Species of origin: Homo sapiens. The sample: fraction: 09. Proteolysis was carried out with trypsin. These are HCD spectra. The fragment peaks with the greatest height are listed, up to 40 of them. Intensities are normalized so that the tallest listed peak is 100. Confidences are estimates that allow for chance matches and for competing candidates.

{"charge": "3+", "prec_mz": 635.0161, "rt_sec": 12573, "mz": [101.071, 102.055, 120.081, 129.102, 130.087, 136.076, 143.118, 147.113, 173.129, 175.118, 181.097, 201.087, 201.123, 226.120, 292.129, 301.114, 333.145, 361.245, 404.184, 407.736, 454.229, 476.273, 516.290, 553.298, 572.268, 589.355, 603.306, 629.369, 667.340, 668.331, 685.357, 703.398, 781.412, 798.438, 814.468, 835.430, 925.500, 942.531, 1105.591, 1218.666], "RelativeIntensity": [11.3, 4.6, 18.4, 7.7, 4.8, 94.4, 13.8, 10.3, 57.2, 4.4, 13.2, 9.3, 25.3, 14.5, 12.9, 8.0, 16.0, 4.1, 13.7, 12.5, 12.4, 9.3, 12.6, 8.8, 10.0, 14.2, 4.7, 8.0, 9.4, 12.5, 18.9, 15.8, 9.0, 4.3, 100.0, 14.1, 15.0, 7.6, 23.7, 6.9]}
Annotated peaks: 814.468 y7, 136.076 immonium Y, 173.129 a2, 201.123 b2, 1105.591 y9, 685.357 b7, 925.500 y8-NH3, 226.120 internal QP, 589.355 y5, 292.129 internal YQ, 407.736 y7^2, 668.331 b7-NH3, 454.229 internal PQLD, 101.071 immonium Q, 147.113 y1, 572.268 b6, 667.340 b7-H2O, 476.273 y4, 201.087 internal AE, 781.412 b8-NH3, 553.298 y9^2, 301.114 internal EGN, 129.102 y1-H2O, 942.531 y8, 1218.666 y10, 130.087 y1-NH3, 102.055 immonium E, 798.438 b8, 361.245 y3
Rank 1: SLAEGNLLYQPQLDTLK
P(correct): 0.99
Modifications: none | Molecular formula: C85H139N21O28 | Calculated mass: 1902.0098 Da | Precursor error: +8.7 ppm | Bond coverage: 10 of 16 | Protein match: Vacuolar protein sorting-associated protein 37B (VPS37B, Q9H9H4) | Order not shown by the fragments: S1-L2, A3-N6, P11-Q12, T15-L16